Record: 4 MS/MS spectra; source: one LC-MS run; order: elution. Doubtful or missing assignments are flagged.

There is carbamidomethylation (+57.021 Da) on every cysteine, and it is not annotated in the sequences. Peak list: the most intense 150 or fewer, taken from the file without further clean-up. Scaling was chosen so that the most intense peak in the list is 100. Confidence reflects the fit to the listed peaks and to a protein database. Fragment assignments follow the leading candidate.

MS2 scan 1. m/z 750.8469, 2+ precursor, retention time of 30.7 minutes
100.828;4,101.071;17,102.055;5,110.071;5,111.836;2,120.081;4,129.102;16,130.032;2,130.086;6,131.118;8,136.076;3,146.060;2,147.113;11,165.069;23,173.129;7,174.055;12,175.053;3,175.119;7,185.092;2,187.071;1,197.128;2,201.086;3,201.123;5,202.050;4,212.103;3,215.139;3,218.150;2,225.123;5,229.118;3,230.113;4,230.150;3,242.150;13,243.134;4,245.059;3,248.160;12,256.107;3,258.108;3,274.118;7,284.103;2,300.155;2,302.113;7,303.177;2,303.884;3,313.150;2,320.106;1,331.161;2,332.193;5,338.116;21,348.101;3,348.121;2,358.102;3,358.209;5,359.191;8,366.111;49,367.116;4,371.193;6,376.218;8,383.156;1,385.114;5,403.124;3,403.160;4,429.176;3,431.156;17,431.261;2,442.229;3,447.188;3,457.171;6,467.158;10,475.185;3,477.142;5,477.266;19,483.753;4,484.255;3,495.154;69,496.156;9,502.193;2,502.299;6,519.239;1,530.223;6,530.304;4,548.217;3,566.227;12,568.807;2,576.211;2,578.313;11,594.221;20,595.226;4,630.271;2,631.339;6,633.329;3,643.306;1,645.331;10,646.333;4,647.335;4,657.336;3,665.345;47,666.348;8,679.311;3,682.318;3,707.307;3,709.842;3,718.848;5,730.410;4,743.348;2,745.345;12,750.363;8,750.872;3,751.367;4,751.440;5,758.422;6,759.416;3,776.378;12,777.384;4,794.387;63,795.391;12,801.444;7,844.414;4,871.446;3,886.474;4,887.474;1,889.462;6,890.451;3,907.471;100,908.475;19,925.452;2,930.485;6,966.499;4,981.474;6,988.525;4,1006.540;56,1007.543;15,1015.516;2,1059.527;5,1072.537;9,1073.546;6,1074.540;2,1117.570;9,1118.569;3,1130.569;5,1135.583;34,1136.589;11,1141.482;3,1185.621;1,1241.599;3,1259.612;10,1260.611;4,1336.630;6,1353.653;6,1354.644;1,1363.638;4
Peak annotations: y1 +K 147.113 | y2 +T 248.160 | y3 +Q 376.218 | y4 +T 477.266 | y5 +T 578.313 | y6 +S 665.345 | y7 +E 794.387 | y8 +L 907.471 | y9 +V 1006.540 | y10 +E 1135.583 | y11 +W[Dioxidation] 1353.653 | b2 +M[Oxidation]W[Dioxidation] 366.111 | b3 +E 495.154 | b4 +V 594.221 | b5 +L 707.307 | y1-H2O 129.102 | y1-NH3 130.086 | y2-H2O 230.150 | y3-H2O 358.209 | y3-NH3 359.191 | y6-H2O 647.335 | y7-H2O 776.378 | y8-H2O 889.462 | y8-NH3 890.451 | y9-H2O 988.525 | y10-H2O 1117.570 | y11-NH3 1336.630 | b2-CH4SO 302.113 | b2-H2O 348.101 | b3-CH4SO 431.156 | b3-H2O 477.142 | b4-CH4SO 530.223 | b4-H2O 576.211 | b5-CH4SO 643.306 | a2 338.116 | a3 467.158 | a4 566.227 | a5 679.311 | prec-CH4SO(2+) 718.848 | internal-EV-CO 201.123 | internal-TQ-H2O 212.103 | internal-LE-CO 215.139 | internal-LE-H2O 225.123 | internal-EV 229.118 | internal-TQ 230.113 | internal-LE 243.134 | internal-TTQ-H2O 313.150 | internal-TTQ 331.161 | internal-W[Dioxidation]E 348.121 | internal-W[Dioxidation]EV-H2O 429.176 | internal-W[Dioxidation]EV 447.188 | imm(Q) 101.071 | imm(E) 102.055 | b2 isotope 367.116 | b3 isotope 496.156 | b4 isotope 595.226 | y6 isotope 666.348 | y7-H2O isotope 777.384 | y7 isotope 795.391 | y8 isotope 908.475 | y9 isotope 1007.543 | y10-H2O isotope 1118.569 | y10 isotope 1136.589
Candidate: M[Oxidation]W[Dioxidation]EVLESTTQTK (90%)

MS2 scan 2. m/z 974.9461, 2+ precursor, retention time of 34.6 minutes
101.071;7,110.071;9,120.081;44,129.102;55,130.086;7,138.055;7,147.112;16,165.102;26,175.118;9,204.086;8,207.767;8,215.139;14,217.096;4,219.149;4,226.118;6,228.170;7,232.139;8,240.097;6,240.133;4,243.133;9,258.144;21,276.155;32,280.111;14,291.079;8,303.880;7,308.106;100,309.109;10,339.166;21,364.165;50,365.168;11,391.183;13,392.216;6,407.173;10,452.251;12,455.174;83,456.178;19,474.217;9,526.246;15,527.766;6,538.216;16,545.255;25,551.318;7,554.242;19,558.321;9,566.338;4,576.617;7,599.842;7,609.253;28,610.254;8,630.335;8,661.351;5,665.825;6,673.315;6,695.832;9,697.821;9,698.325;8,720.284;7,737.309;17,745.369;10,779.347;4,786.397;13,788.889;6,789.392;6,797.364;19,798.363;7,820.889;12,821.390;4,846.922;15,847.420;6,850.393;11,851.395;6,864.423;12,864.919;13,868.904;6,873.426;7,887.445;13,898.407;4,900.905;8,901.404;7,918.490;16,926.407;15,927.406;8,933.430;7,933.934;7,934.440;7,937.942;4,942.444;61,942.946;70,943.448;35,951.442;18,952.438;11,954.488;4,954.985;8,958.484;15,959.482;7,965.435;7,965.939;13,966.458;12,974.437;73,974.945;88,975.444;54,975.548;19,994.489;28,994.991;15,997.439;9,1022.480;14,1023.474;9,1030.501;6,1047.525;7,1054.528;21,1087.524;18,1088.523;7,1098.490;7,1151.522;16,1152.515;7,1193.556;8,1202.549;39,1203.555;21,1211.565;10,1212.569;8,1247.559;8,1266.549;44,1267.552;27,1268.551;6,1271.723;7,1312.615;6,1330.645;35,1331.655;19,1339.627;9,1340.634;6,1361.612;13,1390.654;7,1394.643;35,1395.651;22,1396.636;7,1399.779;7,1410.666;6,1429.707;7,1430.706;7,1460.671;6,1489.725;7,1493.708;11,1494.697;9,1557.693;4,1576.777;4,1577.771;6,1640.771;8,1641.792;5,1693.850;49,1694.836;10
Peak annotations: y1 +K 147.112 | y2 +E 276.155 | y3 +D 391.183 | y4 +M[Oxidation] 538.216 | y5 +A 609.253 | y6 +Q 737.309 | y7 +L 850.393 | y8 +T 951.442 | y9 +A 1022.480 | y10 +E 1151.522 | y11 +D 1266.549 | y12 +K 1394.643 | y12(2+) 697.821 | y13 +V 1493.708 | y14 +F 1640.771 | y14(2+) 820.889 | y15(2+) +C 900.905 | b2 +FC 308.106 | b3 +F 455.174 | b4 +V 554.242 | b6 +KD 797.364 | b7 +E 926.407 | b8 +A 997.439 | b9 +T 1098.490 | b10 +L 1211.565 | b11 +Q 1339.627 | b12 +A 1410.666 | b13 +M[Oxidation] 1557.693 | b13(2+) 779.347 | y1-H2O 129.102 | y1-NH3 130.086 | y2-H2O 258.144 | y4-CH4SO 474.217 | y5-CH4SO 545.255 | y6-CH4SO 673.315 | y6-NH3 720.284 | y7-CH4SO 786.397 | y8-CH4SO 887.445 | y8-H2O 933.430 | y9-CH4SO 958.484 | y10-CH4SO 1087.524 | y11-CH4SO 1202.549 | y12-CH4SO 1330.645 | y12-CH4SO(2+) 665.825 | y13-CH4SO 1429.707 | y14-CH4SO 1576.777 | y14-CH4SO(2+) 788.889 | y15-CH4SO(2+) 868.904 | b10-H2O 1193.556 | a2 280.111 | a4 526.246 | a7 898.407 | prec-CH4SO(2+) 942.444 | prec-H2O(2+) 965.435 | prec-NH3(2+) 965.939 | prec(2+) 974.437 | internal-TL 215.139 | internal-VK 228.170 | internal-CFV 407.173 | imm(Q) 101.071 | imm(F) 120.081 | b2 isotope 309.109 | b3 isotope 456.178 | y5 isotope 610.254 | y12(2+) isotope 698.325 | y14-CH4SO(2+) isotope 789.392 | b6 isotope 798.363 | y14(2+) isotope 821.390 | y7 isotope 851.395 | y15(2+) isotope 901.404 | b7 isotope 927.406 | y8-H2O isotope 934.440 | prec-CH4SO(2+) isotope 942.946 | prec-CH4SO(2+) 2nd isotope 943.448 | y8 isotope 952.438 | y9-CH4SO isotope 959.482 | prec(2+) isotope 974.945 | prec(2+) 2nd isotope 975.444 | y10-CH4SO isotope 1088.523 | y11-CH4SO isotope 1203.555 | b10 isotope 1212.569 | y11 isotope 1267.552 | y11 2nd isotope 1268.551 | y12-CH4SO isotope 1331.655 | b11 isotope 1340.634 | y12 isotope 1395.651 | y13-CH4SO isotope 1430.706 | y14-CH4SO isotope 1577.771
Candidate: FCFVKDEATLQAM[Oxidation]DEK picked at isotope +1 (99%)

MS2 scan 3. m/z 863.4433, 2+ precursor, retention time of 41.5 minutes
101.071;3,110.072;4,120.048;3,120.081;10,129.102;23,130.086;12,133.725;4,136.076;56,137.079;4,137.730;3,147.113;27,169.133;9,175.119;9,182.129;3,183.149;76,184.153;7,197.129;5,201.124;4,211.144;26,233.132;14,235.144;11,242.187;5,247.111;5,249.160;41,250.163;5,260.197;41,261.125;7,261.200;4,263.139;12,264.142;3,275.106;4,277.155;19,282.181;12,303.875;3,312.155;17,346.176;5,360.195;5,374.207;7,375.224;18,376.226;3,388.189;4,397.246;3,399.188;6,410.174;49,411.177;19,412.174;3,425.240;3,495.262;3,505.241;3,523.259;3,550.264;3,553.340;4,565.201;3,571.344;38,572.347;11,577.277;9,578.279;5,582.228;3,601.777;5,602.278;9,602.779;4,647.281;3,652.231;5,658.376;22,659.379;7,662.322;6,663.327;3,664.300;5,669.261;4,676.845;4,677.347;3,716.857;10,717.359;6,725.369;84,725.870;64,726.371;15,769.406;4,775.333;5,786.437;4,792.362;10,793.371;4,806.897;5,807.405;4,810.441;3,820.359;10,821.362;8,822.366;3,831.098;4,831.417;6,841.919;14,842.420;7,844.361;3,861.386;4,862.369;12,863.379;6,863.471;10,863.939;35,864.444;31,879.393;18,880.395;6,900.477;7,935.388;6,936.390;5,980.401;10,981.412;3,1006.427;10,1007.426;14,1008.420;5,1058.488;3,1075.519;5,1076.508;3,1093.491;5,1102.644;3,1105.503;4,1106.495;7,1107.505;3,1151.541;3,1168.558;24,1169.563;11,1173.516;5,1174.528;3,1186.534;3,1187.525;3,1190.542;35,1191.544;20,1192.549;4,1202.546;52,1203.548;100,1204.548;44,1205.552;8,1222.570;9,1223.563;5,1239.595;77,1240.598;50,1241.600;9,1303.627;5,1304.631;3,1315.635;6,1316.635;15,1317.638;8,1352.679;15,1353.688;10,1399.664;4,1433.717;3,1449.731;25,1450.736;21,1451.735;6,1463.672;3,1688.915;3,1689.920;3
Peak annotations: y1 +K 147.113 | y2 +I 260.197 | y3 +D 375.224 | y5 +PV 571.344 | y6 +S 658.376 | y7 +Q 786.437 | y8 +N 900.477 | y11 +NGN[Ammonia-loss] 1168.558 | y12 +A 1239.595 | y13 +I 1352.679 | y13(2+) 676.845 | y14 +P 1449.731 | y14(2+) 725.369 | y15(2+) +Y 806.897 | b2 +LY 277.155 | b3 +P 374.207 | y1-H2O 129.102 | y1-NH3 130.086 | y2-H2O 242.187 | y5-H2O 553.340 | y7-NH3 769.406 | y11-NH3 1151.541 | y12-NH3 1222.570 | y14-NH3(2+) 716.857 | a2 249.160 | internal-PV-CO 169.133 | internal-PI-CO 183.149 | internal-PV 197.129 | internal-PI 211.144 | internal-YP 261.125 | internal-PIA 282.181 | internal-PVD 312.155 | internal-SPVD 399.188 | internal-PVDI 425.240 | internal-PIANGN[Ammonia-loss] 550.264 | imm(Q) 101.071 | imm(Y) 136.076 | imm(Y) isotope 137.079 | internal-PI-CO isotope 184.153 | a2 isotope 250.163 | y2 isotope 261.200 | y3 isotope 376.226 | y5 isotope 572.347 | y6 isotope 659.379 | y13(2+) isotope 677.347 | y14-NH3(2+) isotope 717.359 | y14(2+) isotope 725.870 | y14(2+) 2nd isotope 726.371 | y15(2+) isotope 807.405 | y11 isotope 1169.563 | y12-NH3 isotope 1223.563 | y12 isotope 1240.598 | y12 2nd isotope 1241.600 | y13 isotope 1353.688 | y14 isotope 1450.736 | y14 2nd isotope 1451.735
Candidate: LYPIANGN[Ammonia-loss]NQSPVDIK (35%); or LYPIAN[Ammonia-loss]GNNQSPVDIK (35%)
Positional isomers that this scan does not fully resolve.

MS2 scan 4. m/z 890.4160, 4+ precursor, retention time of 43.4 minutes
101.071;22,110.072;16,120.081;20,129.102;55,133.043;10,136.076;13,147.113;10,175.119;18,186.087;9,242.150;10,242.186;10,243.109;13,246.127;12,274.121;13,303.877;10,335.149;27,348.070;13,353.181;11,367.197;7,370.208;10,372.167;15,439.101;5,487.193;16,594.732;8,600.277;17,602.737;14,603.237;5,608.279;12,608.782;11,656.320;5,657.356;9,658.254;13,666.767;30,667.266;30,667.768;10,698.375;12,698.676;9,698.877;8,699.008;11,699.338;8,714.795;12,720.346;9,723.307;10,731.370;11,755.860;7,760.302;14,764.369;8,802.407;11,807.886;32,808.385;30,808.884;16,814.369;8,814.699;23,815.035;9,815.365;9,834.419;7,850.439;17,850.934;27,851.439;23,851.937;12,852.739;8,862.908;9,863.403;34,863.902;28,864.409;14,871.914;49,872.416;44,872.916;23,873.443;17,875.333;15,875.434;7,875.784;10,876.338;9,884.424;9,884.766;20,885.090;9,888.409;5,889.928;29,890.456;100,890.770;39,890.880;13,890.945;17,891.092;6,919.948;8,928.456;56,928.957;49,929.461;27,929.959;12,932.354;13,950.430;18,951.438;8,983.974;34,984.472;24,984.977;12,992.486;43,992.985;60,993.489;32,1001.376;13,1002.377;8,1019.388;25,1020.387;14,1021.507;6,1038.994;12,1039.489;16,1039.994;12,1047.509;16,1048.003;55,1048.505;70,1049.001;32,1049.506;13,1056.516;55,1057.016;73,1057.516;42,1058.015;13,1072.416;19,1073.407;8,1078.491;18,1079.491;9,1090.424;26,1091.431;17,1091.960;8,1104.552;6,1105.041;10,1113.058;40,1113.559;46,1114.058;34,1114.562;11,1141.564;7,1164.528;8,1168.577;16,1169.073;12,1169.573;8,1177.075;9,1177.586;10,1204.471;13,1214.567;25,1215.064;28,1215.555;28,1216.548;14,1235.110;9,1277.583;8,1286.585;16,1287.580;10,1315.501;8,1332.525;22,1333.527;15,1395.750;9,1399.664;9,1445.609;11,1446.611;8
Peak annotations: y1 +R 175.119 | y2 +C 335.149 | y5 +QKE 720.346 | y7 +TE 950.430 | y8 +Q 1078.491 | y9(2+) +H 608.279 | y10 +A 1286.585 | y11 +L 1399.664 | y12(2+) +Q 764.369 | y13(2+) +S 807.886 | y14(2+) +Q 871.914 | y15(2+) +L 928.456 | y16(2+) +Q 992.486 | y17(2+) +Q 1056.516 | y18(2+) +L 1113.058 | b3 +AYH 372.167 | b4 +D 487.193 | b5 +L 600.277 | b6 +C 760.302 | b7 +D 875.333 | b8 +G 932.354 | b9 +S 1019.388 | b10 +A 1090.424 | b11 +N 1204.471 | b11(2+) 602.737 | b12 +Q 1332.525 | b12(2+) 666.767 | b13 +L 1445.609 | b13(2+) 723.307 | y12-NH3(2+) 755.860 | y14-H2O(2+) 862.908 | y14-NH3(2+) 863.403 | y15-NH3(2+) 919.948 | y16-NH3(2+) 983.974 | y17-H2O(2+) 1047.509 | y17-NH3(2+) 1048.003 | y18-NH3(2+) 1104.552 | y19-NH3(2+) 1168.577 | b9-H2O 1001.376 | b10-H2O 1072.416 | b12-NH3 1315.501 | b12-NH3(2+) 658.254 | b13-NH3(2+) 714.795 | internal-AN 186.087 | internal-QL 242.150 | internal-NQ 243.109 | internal-LC-CO 246.127 | internal-LC 274.121 | internal-QLQ 370.208 | imm(Q) 101.071 | imm(H) 110.072 | imm(C(cam)) 133.043 | imm(Y) 136.076 | b11(2+) isotope 603.237 | y9(2+) isotope 608.782 | b12(2+) isotope 667.266 | b12(2+) 2nd isotope 667.768 | y13(2+) isotope 808.385 | y13(2+) 2nd isotope 808.884 | y14-NH3(2+) isotope 863.902 | y14-NH3(2+) 2nd isotope 864.409 | y14(2+) isotope 872.416 | y14(2+) 2nd isotope 872.916 | b7 isotope 876.338 | y15(2+) isotope 928.957 | y15(2+) 2nd isotope 929.461 | y15(2+) 3rd isotope 929.959 | y7 isotope 951.438 | y16-NH3(2+) isotope 984.472 | y16-NH3(2+) 2nd isotope 984.977 | y16(2+) isotope 992.985 | y16(2+) 2nd isotope 993.489 | b9-H2O isotope 1002.377 | b9 isotope 1020.387 | y17-NH3(2+) isotope 1048.505 | y17-NH3(2+) 2nd isotope 1049.001 | y17-NH3(2+) 3rd isotope 1049.506 | y17(2+) isotope 1057.016 | y17(2+) 2nd isotope 1057.516 | y17(2+) 3rd isotope 1058.015 | y8 isotope 1079.491 | b10 isotope 1091.431 | y18(2+) isotope 1113.559 | y18(2+) 2nd isotope 1114.058 | y18(2+) 3rd isotope 1114.562 | y19-NH3(2+) isotope 1169.073 | y19-NH3(2+) 2nd isotope 1169.573 | y10 isotope 1287.580 | b12 isotope 1333.527 | b13 isotope 1446.611
Candidate: AYHDLCDGSANQLQQLQSQLAHQTEQKECR picked at isotope +2 (99%)

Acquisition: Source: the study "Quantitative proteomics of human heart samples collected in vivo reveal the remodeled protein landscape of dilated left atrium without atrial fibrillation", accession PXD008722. Material from Homo sapiens was analysed. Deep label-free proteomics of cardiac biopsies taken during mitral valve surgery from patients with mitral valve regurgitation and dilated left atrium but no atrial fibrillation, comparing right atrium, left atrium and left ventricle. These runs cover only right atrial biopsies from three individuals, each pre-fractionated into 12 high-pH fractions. Conditions of this sample: material: right atrium biopsy; clinical group: mitral valve regurgitation; fraction: 9. Enzyme used for proteolysis: trypsin. Instrument: Q Exactive; fragmentation: HCD.